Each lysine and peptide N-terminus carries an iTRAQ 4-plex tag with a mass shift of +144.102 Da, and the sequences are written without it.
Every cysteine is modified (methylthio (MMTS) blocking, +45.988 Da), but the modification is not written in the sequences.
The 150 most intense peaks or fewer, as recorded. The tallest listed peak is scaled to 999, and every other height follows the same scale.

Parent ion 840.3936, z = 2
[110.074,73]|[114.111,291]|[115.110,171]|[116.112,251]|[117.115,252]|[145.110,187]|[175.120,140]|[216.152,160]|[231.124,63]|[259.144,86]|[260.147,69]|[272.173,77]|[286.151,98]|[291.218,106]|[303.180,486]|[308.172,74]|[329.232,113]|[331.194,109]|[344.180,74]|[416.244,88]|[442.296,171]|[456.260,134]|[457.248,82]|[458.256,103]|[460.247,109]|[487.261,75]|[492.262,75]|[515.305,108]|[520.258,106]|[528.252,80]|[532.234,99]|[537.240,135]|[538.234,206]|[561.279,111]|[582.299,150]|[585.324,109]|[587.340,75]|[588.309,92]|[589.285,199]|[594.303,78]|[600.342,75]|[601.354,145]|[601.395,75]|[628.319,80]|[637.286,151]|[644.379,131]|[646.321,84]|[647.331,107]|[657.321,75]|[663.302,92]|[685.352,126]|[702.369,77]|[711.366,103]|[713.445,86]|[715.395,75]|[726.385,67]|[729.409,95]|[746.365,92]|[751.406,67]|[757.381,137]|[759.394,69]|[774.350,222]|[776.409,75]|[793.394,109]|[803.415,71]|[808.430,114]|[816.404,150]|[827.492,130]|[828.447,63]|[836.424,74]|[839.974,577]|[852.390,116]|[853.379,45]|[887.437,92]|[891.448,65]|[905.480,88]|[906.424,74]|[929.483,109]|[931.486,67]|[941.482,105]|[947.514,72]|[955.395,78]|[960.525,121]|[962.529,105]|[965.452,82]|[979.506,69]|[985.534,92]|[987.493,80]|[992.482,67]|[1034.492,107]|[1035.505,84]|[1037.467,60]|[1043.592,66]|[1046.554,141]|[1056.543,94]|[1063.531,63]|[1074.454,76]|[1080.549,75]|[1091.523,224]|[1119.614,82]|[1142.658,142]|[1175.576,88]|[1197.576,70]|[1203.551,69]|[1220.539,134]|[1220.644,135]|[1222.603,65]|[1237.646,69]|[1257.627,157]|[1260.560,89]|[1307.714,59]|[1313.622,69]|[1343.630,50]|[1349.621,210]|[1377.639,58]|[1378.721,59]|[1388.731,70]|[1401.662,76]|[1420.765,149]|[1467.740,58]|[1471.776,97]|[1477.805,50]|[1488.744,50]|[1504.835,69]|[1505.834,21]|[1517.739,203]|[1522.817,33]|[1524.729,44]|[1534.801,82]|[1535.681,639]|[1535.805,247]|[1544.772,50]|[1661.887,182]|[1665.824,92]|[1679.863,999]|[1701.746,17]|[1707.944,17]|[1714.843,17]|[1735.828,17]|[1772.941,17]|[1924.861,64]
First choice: WEEGQLCLLDQR, confident, 99%
PTMs: only the fixed ones
Calculated mass: 1678.7929 Da
Explained intensity: 21%
Bond coverage: 8 of 11
Protein match: Methylthioribose-1-phosphate isomerase (mtnA, A0A2W1K5F3)
Species: Acidithiobacillus ferrooxidans
Residues whose order the peaks leave open: L8-D10
What each peak is: [(114.111, "reporter ion"), (115.110, "reporter ion"), (116.112, "reporter ion"), (117.115, "reporter ion"), (145.110, "whole tag"), (175.120, "y1"), (286.151, "y2-NH3"), (303.180, "y2"), (331.194, "b1"), (561.279, "a3"), (589.285, "b3"), (644.379, "y5"), (746.365, "a5"), (774.350, "b5"), (887.437, "b6"), (1034.492, "y8"), (1091.523, "y9"), (1203.551, "y10-NH3"), (1349.621, "y11"), (1377.639, "b10")]

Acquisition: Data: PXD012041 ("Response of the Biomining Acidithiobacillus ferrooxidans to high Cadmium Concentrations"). The specimen is from Acidithiobacillus ferrooxidans ATCC 53993. The enzyme used for digestion was trypsin. Spectra from TripleTOF 5600.